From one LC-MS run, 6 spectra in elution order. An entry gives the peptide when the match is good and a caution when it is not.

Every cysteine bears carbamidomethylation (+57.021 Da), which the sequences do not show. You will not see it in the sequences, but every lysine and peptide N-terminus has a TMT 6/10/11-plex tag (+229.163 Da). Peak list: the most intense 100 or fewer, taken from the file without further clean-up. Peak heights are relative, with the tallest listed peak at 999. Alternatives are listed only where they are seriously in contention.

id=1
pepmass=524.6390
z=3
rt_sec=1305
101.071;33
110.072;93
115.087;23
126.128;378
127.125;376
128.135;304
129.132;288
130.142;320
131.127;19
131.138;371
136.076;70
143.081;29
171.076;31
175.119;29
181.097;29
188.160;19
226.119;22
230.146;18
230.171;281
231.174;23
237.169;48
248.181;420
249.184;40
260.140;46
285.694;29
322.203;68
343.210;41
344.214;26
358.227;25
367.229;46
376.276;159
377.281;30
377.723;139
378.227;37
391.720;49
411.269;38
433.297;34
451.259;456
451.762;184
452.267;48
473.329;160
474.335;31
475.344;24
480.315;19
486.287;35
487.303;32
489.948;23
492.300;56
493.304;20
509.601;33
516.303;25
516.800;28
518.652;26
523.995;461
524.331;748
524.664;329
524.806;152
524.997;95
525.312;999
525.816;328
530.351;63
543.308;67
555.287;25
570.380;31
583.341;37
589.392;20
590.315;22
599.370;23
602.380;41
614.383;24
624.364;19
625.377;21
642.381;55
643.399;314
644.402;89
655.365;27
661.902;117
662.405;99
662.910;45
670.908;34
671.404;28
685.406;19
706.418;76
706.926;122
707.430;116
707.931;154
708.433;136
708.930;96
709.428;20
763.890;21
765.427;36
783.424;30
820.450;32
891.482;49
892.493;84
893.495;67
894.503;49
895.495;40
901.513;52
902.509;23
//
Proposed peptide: QQLQTGDPPK at M+2
Est. probability: 85%
Competing matches: none in contention
Chemical formula: C63[13C]8H118N16[15N]2O21
Intensity explained: 28%
Taxon: Rattus norvegicus
Peak labels: 126.13 (tag reporter), 127.13 (tag reporter), 131.14 (tag reporter), 130.14 (tag reporter), 128.14 (tag reporter), 129.13 (tag reporter), 230.17 (whole tag), 473.33 (y2), 376.28 (y1), 237.17 (y2++), 343.21 (y4++), 486.29 (b2), 101.07 (Imm-Q), 570.38 (y3), 474.34 (y2 iso1), 377.28 (y1 iso1), 285.69 (y3++), 358.23 (b1), 599.37 (b3), 231.17 (whole tag iso1), 685.41 (y4)

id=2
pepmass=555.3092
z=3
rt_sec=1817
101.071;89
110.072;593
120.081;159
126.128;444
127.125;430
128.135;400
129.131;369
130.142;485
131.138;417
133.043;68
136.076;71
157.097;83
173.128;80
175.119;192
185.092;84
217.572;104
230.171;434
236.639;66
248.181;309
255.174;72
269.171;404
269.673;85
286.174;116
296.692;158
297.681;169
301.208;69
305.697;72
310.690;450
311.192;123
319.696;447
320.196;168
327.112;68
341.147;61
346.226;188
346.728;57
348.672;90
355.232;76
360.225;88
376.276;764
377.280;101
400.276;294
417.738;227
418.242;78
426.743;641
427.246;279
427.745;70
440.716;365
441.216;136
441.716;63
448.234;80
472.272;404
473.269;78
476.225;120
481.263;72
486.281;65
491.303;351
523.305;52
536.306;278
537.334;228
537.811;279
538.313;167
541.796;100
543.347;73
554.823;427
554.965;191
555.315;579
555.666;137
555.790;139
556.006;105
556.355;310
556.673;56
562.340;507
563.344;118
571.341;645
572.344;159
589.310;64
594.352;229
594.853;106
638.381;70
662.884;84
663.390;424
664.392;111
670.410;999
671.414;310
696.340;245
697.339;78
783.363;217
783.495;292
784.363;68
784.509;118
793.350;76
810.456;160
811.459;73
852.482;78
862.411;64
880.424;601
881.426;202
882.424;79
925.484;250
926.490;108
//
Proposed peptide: NQVVIPSCCK at M+1
Est. probability: 99%
Competing matches: none in contention
Chemical formula: C65[13C]8H125N17[15N]2O20S2
Intensity explained: 43%
Peak labels: 670.41 (b4), 376.28 (y1), 571.34 (b3), 880.42 (y5), 130.14 (tag reporter), 126.13 (tag reporter), 230.17 (whole tag), 127.13 (tag reporter), 131.14 (tag reporter), 472.27 (b2), 128.14 (tag reporter), 129.13 (tag reporter), 440.72 (y5++), 671.41 (b4 iso1), 783.50 (b5), 536.31 (y2), 696.34 (y3), 783.36 (y4), 881.43 (y5 iso1), 572.34 (b3 iso1), 441.22 (y5++ iso1), 377.28 (y1 iso1), 348.67 (y3++), 101.07 (Imm-Q), 882.42 (y5 iso2), 697.34 (y3 iso1), 543.35 (a3), 133.04 (Imm-C(cam)), 784.36 (y4 iso1), 862.41 (y5-H2O), 441.72 (y5++ iso2)

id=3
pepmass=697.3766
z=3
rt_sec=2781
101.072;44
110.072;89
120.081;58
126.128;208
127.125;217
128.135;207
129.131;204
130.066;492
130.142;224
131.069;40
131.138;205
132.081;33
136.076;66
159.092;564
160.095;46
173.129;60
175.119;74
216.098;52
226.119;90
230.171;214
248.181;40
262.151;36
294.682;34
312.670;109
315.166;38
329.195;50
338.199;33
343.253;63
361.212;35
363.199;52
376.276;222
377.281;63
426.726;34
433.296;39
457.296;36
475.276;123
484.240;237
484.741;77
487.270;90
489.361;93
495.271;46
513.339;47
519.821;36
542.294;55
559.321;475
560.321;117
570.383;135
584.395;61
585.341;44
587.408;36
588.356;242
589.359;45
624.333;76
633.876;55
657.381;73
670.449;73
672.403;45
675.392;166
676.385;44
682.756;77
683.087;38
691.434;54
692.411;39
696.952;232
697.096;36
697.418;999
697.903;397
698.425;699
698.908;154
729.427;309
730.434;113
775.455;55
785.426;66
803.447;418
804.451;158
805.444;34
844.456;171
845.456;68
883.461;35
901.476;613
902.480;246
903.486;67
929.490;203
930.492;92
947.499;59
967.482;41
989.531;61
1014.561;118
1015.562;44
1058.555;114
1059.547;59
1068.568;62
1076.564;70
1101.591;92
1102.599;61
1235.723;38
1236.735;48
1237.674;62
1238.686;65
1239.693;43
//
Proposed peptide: GSTLSQWSLGN[+0.9840]GIPVTSR
Est. probability: 99%
Competing matches: none in contention
Chemical formula: C88[13C]4H149N24[15N]O30
Intensity explained: 50%
Peak labels: 901.48 (y9), 159.09 (Imm-W), 559.32 (y5), 803.45 (b6), 729.43 (y7), 902.48 (y9 iso1), 588.36 (b4), 130.14 (tag reporter), 127.13 (tag reporter), 230.17 (whole tag), 126.13 (tag reporter), 128.14 (tag reporter), 131.14 (tag reporter), 129.13 (tag reporter), 844.46 (y8), 675.39 (b5), 804.45 (b6 iso1), 475.28 (b3), 1014.56 (y10), 560.32 (y5 iso1), 1058.56 (b8-H2O), 730.43 (y7 iso1), 1101.59 (y11), 175.12 (y1), 657.38 (b5-H2O), 1076.56 (b8), 845.46 (y8 iso1), 903.49 (y9 iso2), 1102.60 (y11 iso1), 989.53 (b7), 542.29 (y5-NH3), 775.46 (a6), 216.10 (int(SQ)), 363.20 (y3), 160.10 (Imm-W iso1), 589.36 (b4 iso1), 672.40 (y6), 1015.56 (y10 iso1), 101.07 (Imm-Q), 262.15 (y2), 883.46 (y9-H2O)

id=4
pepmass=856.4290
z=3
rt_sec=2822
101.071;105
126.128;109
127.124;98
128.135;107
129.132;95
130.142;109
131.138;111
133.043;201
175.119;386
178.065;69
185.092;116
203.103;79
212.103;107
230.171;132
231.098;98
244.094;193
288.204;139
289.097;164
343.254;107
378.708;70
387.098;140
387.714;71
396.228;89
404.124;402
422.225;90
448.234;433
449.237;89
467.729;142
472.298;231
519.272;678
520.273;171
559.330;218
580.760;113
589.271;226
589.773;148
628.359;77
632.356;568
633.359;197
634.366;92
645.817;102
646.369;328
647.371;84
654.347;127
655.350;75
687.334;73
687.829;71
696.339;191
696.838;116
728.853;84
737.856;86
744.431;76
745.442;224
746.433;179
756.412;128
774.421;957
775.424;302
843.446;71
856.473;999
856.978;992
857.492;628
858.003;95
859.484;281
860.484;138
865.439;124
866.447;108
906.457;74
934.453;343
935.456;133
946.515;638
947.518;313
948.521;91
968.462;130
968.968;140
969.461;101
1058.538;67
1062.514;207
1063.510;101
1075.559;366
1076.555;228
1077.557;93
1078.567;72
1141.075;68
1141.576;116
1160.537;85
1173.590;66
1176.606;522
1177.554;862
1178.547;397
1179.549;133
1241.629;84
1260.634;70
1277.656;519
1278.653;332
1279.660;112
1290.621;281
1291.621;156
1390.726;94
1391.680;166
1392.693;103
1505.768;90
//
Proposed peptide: LESSQCQDLTTESNLLACIR
Est. probability: 99%
Competing matches: none in contention
Chemical formula: C102[13C]4H180N29[15N]O39S2
Intensity explained: 61%
Taxon: Rattus norvegicus
Peak labels: 774.42 (b5), 519.27 (y4), 946.52 (y8), 632.36 (y5), 1176.61 (y10), 1277.66 (y11), 448.23 (y3), 404.12 (int(CQD)), 175.12 (y1), 1075.56 (y9), 934.45 (b6), 1278.65 (y11 iso1), 947.52 (y8 iso1), 775.42 (b5 iso1), 1290.62 (b9), 859.48 (y7), 472.30 (b2), 1076.56 (y9 iso1), 745.44 (y6), 559.33 (b3), 1062.51 (b7), 133.04 (Imm-C(cam)), 633.36 (y5 iso1), 244.09 (int(QD)), 520.27 (y4 iso1), 1391.68 (b10), 289.10 (int(QC)), 1291.62 (b9 iso1), 288.20 (y2), 860.48 (y7 iso1), 935.46 (b6 iso1), 230.17 (whole tag), 756.41 (b5-H2O), 185.09 (int(TT-H2O)), 1279.66 (y11 iso2), 131.14 (tag reporter), 130.14 (tag reporter), 126.13 (tag reporter), 128.14 (tag reporter), 343.25 (b1), 101.07 (Imm-Q), 1392.69 (b10 iso1), 1063.51 (b7 iso1), 231.10 (int(TE)), 127.12 (tag reporter), 129.13 (tag reporter), 1390.73 (y12), 1077.56 (y9 iso2), 634.37 (y5 iso2), 948.52 (y8 iso2), 1505.77 (y13), 449.24 (y3 iso1), 203.10 (int(TT)), 906.46 (a6), 1078.57 (y9 iso3), 1260.63 (y11-NH3), 1058.54 (y9-NH3)

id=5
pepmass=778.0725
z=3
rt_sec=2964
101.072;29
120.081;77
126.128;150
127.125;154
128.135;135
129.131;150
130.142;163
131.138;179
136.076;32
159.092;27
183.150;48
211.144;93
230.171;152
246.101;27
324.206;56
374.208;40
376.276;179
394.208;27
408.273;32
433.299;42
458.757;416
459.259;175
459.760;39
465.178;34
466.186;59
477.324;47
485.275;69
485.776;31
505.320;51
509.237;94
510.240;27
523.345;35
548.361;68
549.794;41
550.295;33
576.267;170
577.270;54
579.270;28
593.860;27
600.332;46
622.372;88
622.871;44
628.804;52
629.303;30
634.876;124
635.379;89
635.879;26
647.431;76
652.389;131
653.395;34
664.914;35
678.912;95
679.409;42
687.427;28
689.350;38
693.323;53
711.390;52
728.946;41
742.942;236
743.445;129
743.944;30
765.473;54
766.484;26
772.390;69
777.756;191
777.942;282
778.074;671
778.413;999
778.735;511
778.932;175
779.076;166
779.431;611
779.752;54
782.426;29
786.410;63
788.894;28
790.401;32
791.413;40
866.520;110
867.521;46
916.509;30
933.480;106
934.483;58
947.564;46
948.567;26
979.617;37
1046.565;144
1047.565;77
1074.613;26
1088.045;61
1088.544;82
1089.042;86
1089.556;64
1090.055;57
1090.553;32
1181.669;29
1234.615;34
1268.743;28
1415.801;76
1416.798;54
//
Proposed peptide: not identified

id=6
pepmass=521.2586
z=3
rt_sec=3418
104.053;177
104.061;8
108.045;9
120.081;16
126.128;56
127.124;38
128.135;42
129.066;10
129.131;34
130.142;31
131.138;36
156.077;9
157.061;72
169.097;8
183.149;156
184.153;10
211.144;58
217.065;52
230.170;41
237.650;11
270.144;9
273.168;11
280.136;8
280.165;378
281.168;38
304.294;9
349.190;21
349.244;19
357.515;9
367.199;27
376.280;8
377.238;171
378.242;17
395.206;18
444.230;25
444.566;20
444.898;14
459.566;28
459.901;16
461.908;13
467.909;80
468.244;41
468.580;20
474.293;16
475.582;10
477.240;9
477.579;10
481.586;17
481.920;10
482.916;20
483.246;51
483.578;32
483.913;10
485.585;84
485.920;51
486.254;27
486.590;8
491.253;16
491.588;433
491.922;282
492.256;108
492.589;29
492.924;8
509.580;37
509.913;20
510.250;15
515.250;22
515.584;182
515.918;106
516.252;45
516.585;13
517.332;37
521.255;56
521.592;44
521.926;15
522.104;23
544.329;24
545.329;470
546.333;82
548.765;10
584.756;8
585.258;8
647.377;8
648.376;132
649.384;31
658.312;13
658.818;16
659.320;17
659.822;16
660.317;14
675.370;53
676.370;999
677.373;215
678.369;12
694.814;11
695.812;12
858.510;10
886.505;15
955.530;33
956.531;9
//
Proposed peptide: none found

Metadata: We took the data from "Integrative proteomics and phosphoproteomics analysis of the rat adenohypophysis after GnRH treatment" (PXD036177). Sample species: Rattus norvegicus. The peptides result from digestion with trypsin. Acquired on Q Exactive HF with HCD.